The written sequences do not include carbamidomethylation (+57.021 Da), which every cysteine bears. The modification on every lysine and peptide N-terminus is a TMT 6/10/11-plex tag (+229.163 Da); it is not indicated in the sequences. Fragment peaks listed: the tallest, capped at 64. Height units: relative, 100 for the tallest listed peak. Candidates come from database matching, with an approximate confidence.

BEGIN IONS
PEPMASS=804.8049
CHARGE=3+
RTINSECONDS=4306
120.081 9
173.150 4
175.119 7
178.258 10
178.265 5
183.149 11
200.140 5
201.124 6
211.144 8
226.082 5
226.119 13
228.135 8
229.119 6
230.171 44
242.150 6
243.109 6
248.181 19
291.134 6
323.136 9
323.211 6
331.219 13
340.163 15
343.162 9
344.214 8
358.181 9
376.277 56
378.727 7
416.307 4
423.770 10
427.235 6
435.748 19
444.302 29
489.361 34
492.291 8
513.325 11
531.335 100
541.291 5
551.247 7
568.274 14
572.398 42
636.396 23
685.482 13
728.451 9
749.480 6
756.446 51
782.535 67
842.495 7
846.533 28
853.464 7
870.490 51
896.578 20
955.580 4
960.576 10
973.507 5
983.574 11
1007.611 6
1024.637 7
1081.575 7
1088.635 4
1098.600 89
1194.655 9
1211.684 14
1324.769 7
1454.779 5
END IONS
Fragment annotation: [(376.277, "y1+"), (489.361, "y2+"), (636.396, "y3+"), (749.480, "y4+"), (846.533, "y5+"), (423.770, "y5++"), (960.576, "y6+"), (1088.635, "y7+"), (331.219, "b1+"), (444.302, "b2+"), (531.335, "b3+"), (756.446, "b5+"), (870.490, "b6+"), (983.574, "b7+"), (1098.600, "b8+"), (1211.684, "b9+"), (1324.769, "b10+"), (572.398, "y3-CH4SO+"), (685.482, "y4-CH4SO+"), (782.535, "y5-CH4SO+"), (896.578, "y6-CH4SO+"), (1024.637, "y7-CH4SO+"), (513.325, "b3-H2O+"), (853.464, "b6-NH3+"), (1081.575, "b8-NH3+"), (1194.655, "b9-NH3+"), (416.307, "a2+"), (728.451, "a5+"), (842.495, "a6+"), (955.580, "a7+"), (183.149, "int PL-CO"), (200.140, "int NI-CO"), (201.124, "int IS"), (211.144, "int PL"), (226.119, "int PQ"), (228.135, "int NI"), (229.119, "int ID"), (242.150, "int LQ"), (243.109, "int QN"), (340.163, "int PQN"), (343.162, "int NID"), (358.181, "int PLM[+15.9949]"), (568.274, "int PQNID"), (230.171, "intact tag")]
Top candidate: TISPQNIDILQNPLM[+15.9949]IK
Assignment confidence: 99%
Modified residues: oxidation on M15; Chemical formula: C102[13C]8H188N24[15N]2O31S; Calculated monoisotopic mass: 2411.3864 Da; Precursor mass error: +2.7 ppm; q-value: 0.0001; Protein match: Alpha-galactosidase (Naga, G3I0F7); Precursor neutral mass: 2411.393 Da; Residues the ladder does not order: P4-Q5

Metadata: The sample was prepared from Cricetulus griseus. Proteolysis: trypsin. These are HCD spectra acquired on Orbitrap Fusion Lumos.